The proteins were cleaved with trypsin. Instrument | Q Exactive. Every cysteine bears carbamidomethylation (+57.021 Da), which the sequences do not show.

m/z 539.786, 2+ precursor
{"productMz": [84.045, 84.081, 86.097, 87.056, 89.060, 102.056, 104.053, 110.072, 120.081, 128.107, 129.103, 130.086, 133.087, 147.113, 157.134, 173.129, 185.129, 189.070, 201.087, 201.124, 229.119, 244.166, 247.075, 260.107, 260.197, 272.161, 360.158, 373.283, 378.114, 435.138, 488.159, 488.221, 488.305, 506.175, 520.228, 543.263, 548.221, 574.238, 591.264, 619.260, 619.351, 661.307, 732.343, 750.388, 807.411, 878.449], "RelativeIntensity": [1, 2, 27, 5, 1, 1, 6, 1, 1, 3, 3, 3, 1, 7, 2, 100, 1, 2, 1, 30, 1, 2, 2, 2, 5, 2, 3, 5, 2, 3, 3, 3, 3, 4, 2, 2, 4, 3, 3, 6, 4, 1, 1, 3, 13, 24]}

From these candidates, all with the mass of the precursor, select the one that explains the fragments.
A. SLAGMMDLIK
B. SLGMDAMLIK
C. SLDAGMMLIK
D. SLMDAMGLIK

Answer: A (SLAGMMDLIK).

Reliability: 99%
Peak labels:
84.081  imm(K-NH3)
86.097  imm(L/I)
104.053  imm(M)
129.103  y1-H2O
130.086  y1-NH3
147.113  y1
157.134  internal LA-CO
173.129  a2
185.129  internal LA
189.070  internal GM
201.124  b2
229.119  internal DL
244.166  a3
247.075  internal MD
260.107  internal AGM
260.197  y2
272.161  b3
360.158  internal MDL
373.283  y3
378.114  internal MMD
435.138  internal GMMD
488.305  y4
591.264  b6
619.351  y5
750.388  y6
807.411  y7
878.449  y8